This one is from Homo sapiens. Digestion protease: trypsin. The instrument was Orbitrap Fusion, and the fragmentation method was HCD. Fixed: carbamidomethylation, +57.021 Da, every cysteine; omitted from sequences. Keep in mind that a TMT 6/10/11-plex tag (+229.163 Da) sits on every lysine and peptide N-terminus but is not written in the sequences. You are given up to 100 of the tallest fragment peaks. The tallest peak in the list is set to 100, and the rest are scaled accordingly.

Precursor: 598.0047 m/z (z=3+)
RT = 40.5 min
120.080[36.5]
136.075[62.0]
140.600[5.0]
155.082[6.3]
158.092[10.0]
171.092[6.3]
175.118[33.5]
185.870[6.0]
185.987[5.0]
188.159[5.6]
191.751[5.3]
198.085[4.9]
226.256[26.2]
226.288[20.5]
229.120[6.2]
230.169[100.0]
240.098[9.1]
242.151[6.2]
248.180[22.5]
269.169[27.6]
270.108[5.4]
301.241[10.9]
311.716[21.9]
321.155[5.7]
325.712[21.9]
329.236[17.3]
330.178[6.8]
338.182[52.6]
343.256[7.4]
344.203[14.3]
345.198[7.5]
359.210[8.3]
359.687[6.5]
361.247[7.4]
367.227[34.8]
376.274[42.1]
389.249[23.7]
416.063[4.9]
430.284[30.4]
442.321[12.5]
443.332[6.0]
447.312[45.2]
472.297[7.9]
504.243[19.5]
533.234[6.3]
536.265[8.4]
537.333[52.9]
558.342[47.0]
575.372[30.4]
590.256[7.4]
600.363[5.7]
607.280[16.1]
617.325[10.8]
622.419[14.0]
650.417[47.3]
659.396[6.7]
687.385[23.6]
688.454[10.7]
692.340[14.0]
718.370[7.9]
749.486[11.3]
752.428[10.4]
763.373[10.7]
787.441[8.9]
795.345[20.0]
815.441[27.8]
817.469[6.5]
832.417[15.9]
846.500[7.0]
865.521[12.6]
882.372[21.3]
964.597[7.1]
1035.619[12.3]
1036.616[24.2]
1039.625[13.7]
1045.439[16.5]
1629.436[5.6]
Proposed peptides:
* TVQEQMSALQAK [very strong, 98%]
Molecular formula: C71[13C]8H136N18[15N]2O24S
Precursor error: -2.4 ppm
Intensity explained: 26%
Precursor neutral mass: 1790.992 Da
Interpreted peaks: 376.274 -> y1, 447.312 -> y2, 575.372 -> y3, 688.454 -> y4, 430.284 -> b2, 558.342 -> b3, 687.385 -> b4, 815.441 -> b5, 230.169 -> tag ion